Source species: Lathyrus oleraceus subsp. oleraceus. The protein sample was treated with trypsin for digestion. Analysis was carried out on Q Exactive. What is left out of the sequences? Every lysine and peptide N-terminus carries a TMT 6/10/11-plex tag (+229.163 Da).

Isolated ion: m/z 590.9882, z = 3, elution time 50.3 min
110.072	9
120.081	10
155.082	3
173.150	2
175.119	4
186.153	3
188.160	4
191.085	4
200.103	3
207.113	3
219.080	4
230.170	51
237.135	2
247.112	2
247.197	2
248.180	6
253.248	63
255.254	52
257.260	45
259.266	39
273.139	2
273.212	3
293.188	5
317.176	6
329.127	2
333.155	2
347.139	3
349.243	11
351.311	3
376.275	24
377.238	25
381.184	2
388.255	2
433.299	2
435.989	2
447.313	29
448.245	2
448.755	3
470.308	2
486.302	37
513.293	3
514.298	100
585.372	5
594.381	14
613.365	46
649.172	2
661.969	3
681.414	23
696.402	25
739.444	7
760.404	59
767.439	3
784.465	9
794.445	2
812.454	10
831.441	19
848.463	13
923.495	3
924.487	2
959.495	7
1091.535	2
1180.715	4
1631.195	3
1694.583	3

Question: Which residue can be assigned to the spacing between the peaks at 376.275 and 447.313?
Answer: A difference of 71.038 is observed; it matches alanine (A), residue mass 71.037.

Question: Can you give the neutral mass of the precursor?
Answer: By the relation M = (m/z − 1.00728) × 3, M is 1769.943 Da.

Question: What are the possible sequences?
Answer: FHVM[Oxidation]AQMSFAK
Assignment confidence: confident

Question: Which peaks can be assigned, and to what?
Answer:
- y1, 376.275
- y2, 447.313
- y3, 594.381
- y4, 681.414
- y5, 812.454
- b1, 377.238
- b2, 514.298
- b3, 613.365
- b4, 760.404
- b5, 831.441
- b6, 959.495
- y5-H2O, 794.445
- b4-CH4SO, 696.402
- b5-CH4SO, 767.439
- a1, 349.243
- a2, 486.302
- a3, 585.372
- int M[Oxidation]A-CO, 191.085
- int AQ, 200.103
- int M[Oxidation]A, 219.080
- int HV, 237.135
- int VM[Oxidation], 247.112
- int M[Oxidation]AQ, 347.139
- Imm-H, 110.072
- Imm-F, 120.081
- intact tag, 230.170

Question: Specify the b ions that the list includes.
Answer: b1, b2, b3, b4, b5 and b6.

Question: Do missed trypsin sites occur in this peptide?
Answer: Zero missed sites.

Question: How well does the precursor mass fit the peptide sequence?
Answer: Referenced to the computed m/z of 590.9860, the error is +3.7 ppm.